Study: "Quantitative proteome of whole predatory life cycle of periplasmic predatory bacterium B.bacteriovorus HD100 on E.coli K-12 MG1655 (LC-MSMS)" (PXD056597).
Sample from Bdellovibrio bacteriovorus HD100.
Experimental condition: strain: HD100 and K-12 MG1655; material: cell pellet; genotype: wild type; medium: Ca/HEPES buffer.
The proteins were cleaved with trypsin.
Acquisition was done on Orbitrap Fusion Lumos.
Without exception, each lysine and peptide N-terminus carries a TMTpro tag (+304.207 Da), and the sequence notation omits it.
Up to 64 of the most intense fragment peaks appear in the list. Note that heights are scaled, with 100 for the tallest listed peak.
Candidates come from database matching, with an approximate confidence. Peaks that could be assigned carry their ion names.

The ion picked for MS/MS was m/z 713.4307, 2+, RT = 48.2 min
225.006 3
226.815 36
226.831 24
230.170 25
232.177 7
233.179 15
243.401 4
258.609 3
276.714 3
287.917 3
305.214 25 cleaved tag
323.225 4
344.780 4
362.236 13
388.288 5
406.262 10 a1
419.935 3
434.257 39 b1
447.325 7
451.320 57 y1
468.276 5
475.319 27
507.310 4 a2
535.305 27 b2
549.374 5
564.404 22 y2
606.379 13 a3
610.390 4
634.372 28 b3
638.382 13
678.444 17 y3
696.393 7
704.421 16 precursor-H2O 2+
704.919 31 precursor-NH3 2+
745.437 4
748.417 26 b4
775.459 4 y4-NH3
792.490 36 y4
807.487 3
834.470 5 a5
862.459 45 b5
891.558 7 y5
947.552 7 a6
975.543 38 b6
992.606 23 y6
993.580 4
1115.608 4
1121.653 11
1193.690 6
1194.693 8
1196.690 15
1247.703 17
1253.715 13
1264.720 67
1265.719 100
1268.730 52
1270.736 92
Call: ETVNNLK
Estimated probability: 99%
Mods: only the fixed ones; Chemical formula: C50[13C]14H110N12[15N]4O19; Monoisotopic mass: 1424.8484 Da; Error: -1.1 ppm; Backbone bonds with an ion: 6 of 6; Organism: Bdellovibrio bacteriovorus; Neutral mass: 1424.847 Da; Order taken from the database: none